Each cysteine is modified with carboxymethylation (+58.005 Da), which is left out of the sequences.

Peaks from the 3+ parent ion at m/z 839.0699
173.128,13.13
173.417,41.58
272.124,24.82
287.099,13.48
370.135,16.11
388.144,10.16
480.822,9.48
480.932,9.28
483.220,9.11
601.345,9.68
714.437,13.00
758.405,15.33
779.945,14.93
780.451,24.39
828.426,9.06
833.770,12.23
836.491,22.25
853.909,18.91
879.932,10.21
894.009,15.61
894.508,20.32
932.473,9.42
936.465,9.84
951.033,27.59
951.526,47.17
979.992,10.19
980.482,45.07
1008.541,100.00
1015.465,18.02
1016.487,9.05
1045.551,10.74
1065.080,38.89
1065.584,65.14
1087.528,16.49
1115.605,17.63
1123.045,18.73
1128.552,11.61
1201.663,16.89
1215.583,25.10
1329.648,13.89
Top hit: DGVADVSIEDSVISLSGDHCIIGR, 90%
PTMs: only the fixed ones
Formula: C104H171N29O41S
Calculated monoisotopic mass: 2514.1908 Da
Error: -1.2 ppm
Share of listed intensity explained: 11%
Bonds covered: 5 of 23
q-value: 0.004
Protein match: Superoxide dismutase [Cu-Zn] (SOD1, P00441)
Protein positions: 93-116
Taxon: Homo sapiens
Measured neutral mass: 2514.188 Da
Fragment annotation:
b3 272.124
y17^2 936.465
y9 1015.465
y10 1128.552
y11 1215.583

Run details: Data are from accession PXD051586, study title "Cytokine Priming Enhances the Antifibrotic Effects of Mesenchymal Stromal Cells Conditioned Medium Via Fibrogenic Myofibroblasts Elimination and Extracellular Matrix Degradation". The material is from Homo sapiens. The sample: strain: adipose-derived mesenchymal stromal cells; material: conditioned medium; treatment: none (resting); extract: proteins retained on 3 kDa filter. Protease: trypsin. Run on Orbitrap Fusion.